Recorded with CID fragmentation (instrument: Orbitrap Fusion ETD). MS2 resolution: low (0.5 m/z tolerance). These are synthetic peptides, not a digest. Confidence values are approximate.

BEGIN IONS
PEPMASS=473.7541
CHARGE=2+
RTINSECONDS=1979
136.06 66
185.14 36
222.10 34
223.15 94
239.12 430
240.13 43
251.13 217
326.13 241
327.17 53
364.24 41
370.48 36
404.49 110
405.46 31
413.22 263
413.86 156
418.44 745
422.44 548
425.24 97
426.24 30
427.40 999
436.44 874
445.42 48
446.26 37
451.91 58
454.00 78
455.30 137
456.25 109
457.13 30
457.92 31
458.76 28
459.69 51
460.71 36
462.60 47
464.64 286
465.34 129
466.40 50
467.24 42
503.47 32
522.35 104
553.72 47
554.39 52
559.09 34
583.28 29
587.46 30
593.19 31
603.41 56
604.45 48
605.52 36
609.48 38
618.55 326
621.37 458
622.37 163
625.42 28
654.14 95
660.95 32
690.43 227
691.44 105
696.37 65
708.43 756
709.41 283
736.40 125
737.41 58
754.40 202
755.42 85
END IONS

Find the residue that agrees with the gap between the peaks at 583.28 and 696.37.
Peak-to-peak difference 113.09; matches leucine or isoleucine (L/I), residue mass 113.08.

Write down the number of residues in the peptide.
The peptide has 9 residues.

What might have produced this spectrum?
#1 LHLGTVSYG (0.99)

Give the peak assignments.
239.12 y2; 326.13 y3; 425.24 y4; 583.28 y6; 696.37 y7; 251.13 b2; 364.24 b3; 522.35 b5; 621.37 b6; 708.43 b7; 436.44 b8 2+; 603.41 b6-H2O; 690.43 b7-H2O; 223.15 a2; 464.64 parent-H2O 2+; 136.06 imm(Y); 426.24 y4 isotope; 622.37 b6 isotope; 691.44 b7-H2O isotope; 709.41 b7 isotope

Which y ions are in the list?
y2, y3, y4, y6 and y7.

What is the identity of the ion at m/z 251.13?
m/z 251.13 is assigned as b2, that is, the first 2 residues (LH), charge 1+.

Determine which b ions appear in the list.
b2, b3, b5, b6, b7 and b8.